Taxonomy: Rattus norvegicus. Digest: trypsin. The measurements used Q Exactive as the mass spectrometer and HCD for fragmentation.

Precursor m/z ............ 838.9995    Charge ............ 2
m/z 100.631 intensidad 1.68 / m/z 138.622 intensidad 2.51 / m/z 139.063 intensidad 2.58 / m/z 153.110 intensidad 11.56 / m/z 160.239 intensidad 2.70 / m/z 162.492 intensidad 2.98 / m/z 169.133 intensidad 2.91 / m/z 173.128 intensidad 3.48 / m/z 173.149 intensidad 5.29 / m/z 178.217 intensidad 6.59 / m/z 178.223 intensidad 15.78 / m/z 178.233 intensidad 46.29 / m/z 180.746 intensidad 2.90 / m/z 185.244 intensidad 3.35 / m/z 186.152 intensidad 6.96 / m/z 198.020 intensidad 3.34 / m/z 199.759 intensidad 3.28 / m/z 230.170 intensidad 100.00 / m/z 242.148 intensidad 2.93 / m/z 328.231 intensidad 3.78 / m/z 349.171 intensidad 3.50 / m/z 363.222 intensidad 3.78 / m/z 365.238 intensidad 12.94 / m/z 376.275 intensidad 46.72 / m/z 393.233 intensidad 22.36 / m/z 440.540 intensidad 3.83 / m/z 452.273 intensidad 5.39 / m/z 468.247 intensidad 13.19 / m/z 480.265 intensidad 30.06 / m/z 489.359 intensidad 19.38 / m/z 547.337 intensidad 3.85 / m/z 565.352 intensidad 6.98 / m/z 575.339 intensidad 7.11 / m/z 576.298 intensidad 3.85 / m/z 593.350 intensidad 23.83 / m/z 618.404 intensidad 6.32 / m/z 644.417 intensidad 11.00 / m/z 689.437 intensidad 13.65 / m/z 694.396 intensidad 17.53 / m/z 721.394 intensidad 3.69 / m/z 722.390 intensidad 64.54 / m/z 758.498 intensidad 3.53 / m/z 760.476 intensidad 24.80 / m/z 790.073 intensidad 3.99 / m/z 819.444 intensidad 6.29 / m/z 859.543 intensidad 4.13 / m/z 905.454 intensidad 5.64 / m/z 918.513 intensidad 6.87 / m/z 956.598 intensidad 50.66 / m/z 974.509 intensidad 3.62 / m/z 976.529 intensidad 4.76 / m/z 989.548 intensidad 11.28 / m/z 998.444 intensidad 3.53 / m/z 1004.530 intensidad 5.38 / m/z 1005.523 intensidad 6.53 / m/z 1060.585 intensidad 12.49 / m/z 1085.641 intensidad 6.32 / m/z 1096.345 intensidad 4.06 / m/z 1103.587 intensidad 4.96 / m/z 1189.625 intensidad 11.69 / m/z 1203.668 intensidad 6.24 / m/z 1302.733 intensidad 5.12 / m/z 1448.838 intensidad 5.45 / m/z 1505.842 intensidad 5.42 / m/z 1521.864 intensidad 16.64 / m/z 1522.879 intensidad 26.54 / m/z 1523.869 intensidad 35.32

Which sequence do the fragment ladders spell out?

With m/z 838.9995 and charge 2+, the precursor has a neutral mass of 1675.984 Da.

Stepping through the y ions from the C-terminus, beginning from water plus a proton (19.018):
y1 376.275: +357.257 = K(+229.16)
y2 489.359: +113.084 = L/I
y3 618.404: +129.045 = E
y4 689.437: +71.033 = A
y5 760.476: +71.039 = A
y6 859.543: +99.067 = V
y7 956.598: +97.055 = P
From the end of the y ladder to the whole peptide (MH+): 720.39 = residues not identified by this step

The b series goes from the N-terminus, and its starting value is a proton (1.007):
b1 393.233: +392.226 = Y with the terminal +229.16
b2 480.265: +87.032 = S
b3 593.350: +113.085 = L/I

From b 593.350, y 956.598 and the neutral mass: 128.05 = Q

The matched peptide is [TMT6plex]-YSLQPVAAELK[TMT6plex], calculated mass 1675.991 Da. These steps cannot tell L from I.

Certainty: 0.99
Interpreted peaks:
230.170: cleaved tag
242.148: int(VAA)
365.238: a1
376.275: y1
393.233: b1
452.273: a2
468.247: int(PVAAE)
480.265: b2
489.359: y2
565.352: a3
575.339: b3-18
593.350: b3
618.404: y3
689.437: y4
760.476: y5
859.543: y6
956.598: y7